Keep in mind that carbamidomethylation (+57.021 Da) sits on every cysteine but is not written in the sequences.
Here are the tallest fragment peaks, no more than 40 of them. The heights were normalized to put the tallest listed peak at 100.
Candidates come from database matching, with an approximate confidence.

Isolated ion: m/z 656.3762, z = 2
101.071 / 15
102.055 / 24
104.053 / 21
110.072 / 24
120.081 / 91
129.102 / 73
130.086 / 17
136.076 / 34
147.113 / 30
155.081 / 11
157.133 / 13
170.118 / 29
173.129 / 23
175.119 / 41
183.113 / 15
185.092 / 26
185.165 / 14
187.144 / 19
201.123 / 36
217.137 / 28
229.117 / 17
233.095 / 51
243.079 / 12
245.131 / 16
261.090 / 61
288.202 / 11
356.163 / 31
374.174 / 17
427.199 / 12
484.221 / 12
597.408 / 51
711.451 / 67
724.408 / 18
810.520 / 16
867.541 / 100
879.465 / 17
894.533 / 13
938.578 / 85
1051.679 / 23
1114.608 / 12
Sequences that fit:
#1 EMLAGVNPVIIR | 0.99
Calculated mass: 1310.7380 Da; Explained intensity: 54%; Bond coverage: 8 of 11; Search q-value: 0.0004; Observed mass: 1310.738 Da
Peak labels:
867.541	y8
938.578	y9
711.451	y6
261.090	b2
233.095	a2
597.408	y5
175.119	y1
356.163	b3-H2O
217.137	ML-CO internal
102.055	a1
104.053	imm. M
374.174	b3
245.131	ML internal
810.520	y7
427.199	b4-H2O
484.221	b5-H2O
243.079	b2-H2O
288.202	y2

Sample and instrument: Digestion: trypsin. Which instrument? Q Exactive HF.